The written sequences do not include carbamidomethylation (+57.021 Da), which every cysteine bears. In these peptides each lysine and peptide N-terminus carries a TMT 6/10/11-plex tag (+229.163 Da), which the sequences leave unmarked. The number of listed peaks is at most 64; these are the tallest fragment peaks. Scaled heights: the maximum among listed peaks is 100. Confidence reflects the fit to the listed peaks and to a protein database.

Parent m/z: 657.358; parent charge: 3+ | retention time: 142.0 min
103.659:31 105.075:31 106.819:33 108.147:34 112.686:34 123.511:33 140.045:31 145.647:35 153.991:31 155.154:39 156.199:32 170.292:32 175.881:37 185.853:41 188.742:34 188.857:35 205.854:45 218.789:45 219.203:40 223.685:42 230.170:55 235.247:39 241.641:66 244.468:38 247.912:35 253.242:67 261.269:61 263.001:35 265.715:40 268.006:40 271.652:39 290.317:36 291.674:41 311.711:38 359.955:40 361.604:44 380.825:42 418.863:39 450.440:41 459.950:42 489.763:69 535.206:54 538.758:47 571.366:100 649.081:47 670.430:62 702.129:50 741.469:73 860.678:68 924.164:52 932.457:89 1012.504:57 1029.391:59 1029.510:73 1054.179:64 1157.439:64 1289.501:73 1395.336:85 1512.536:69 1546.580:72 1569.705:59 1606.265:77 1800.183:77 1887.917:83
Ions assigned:
  230.170 intact tag
  571.366 b3
  670.430 b4
  741.469 b5
  932.457 y7
  1029.510 y8
Interpretation: EVLVAAEPIQCQLDR [90%]
Chemical formula: C82[13C]4H145N22[15N]O27S
Calculated mass: 1969.0506 Da
Source protein: UBX domain-containing protein 6 (MGAL_10B034910, A0A8B6DL26)
Measured neutral mass: 1969.052 Da
Order taken from the database: E1-L3, A6-E7, I9-R15

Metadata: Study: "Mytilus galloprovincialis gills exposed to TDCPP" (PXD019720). The sample originates from Mytilus galloprovincialis. Sample details: run type: fraction series; material: gills; mixed conditions: control, solvent control (acetone) and TDCPP 10 µg/L at 7 and 28 days; extract: high pH reversed-phase peptide fraction; fraction: fraction 3. The proteins were cleaved with trypsin. Tandem mass spectra were obtained on LTQ Orbitrap Elite.